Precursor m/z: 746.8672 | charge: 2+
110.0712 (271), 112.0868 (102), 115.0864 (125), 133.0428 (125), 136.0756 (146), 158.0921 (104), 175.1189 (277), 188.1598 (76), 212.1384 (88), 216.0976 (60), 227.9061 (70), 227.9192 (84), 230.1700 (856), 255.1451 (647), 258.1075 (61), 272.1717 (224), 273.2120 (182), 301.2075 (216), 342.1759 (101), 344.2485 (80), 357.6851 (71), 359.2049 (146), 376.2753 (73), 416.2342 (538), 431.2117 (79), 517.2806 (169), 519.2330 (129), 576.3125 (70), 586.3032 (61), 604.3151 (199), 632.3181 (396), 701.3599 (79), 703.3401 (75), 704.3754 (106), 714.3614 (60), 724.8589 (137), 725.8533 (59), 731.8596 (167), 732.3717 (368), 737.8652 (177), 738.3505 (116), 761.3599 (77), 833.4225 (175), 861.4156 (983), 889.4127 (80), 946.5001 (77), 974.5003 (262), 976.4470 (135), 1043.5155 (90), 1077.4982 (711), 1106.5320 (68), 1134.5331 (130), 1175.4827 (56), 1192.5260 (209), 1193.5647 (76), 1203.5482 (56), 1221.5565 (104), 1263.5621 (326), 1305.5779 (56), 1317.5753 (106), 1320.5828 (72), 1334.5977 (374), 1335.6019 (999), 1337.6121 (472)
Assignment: [TMT6plex]-ADTSQEIC[Carbamidomethyl]SPR
Confidence: very strong, 99%
Calculated mass: 1491.7190 Da | Share of listed intensity explained: 67% | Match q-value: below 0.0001 | Source protein: Nuclear pore complex protein Nup98-Nup96 (NUP98, P52948) | Observed mass: 1491.720 Da | Order not shown by the fragments: none
Fragment matches:
110.0712 271 ?
112.0868 102 imm(R-NH3)
115.0864 125 ?
133.0428 125 imm(C(cam))
136.0756 146 ?
158.0921 104 y1-NH3
175.1189 277 y1
188.1598 76 ?
212.1384 88 ?
216.0976 60 internal SQ
227.9061 70 ?
227.9192 84 ?
230.1700 856 intact tag
255.1451 647 y2-NH3
258.1075 61 internal QE
272.1717 224 y2
273.2120 182 a1
301.2075 216 b1
342.1759 101 y3-NH3
344.2485 80 ?
357.6851 71 ?
359.2049 146 y3
376.2753 73 ?
416.2342 538 b2
431.2117 79 ?
517.2806 169 b3
519.2330 129 y4
576.3125 70 ?
586.3032 61 b4-H2O
604.3151 199 b4
632.3181 396 y5
701.3599 79 ?
703.3401 75 ?
704.3754 106 a5
714.3614 60 b5-H2O
724.8589 137 ?
725.8533 59 ?
731.8596 167 ?
732.3717 368 b5
737.8652 177 prec-H2O^2+
738.3505 116 prec-NH3^2+
761.3599 77 y6
833.4225 175 a6
861.4156 983 b6
889.4127 80 y7
946.5001 77 a7
974.5003 262 b7
976.4470 135 y8
1043.5155 90 ?
1077.4982 711 y9
1106.5320 68 a8
1134.5331 130 b8
1175.4827 56 ?
1192.5260 209 y10
1193.5647 76 a9
1203.5482 56 b9-H2O
1221.5565 104 b9
1263.5621 326 ?
1305.5779 56 ?
1317.5753 106 ?
1320.5828 72 ?
1334.5977 374 ?
1335.6019 999 ?
1337.6121 472 ?

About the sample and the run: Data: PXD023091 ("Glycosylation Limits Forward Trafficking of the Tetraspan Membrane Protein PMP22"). The biological source of the sample is Homo sapiens. Experimental condition: strain: HEK293; material: cell lysate; treatment: anti-myc co-immunoprecipitation (PMP22 bait); extract: anti-myc immunoprecipitate; method: TMT 6-plex, MudPIT LC-MS/MS. Protease used: trypsin. The method of fragmentation was HCD.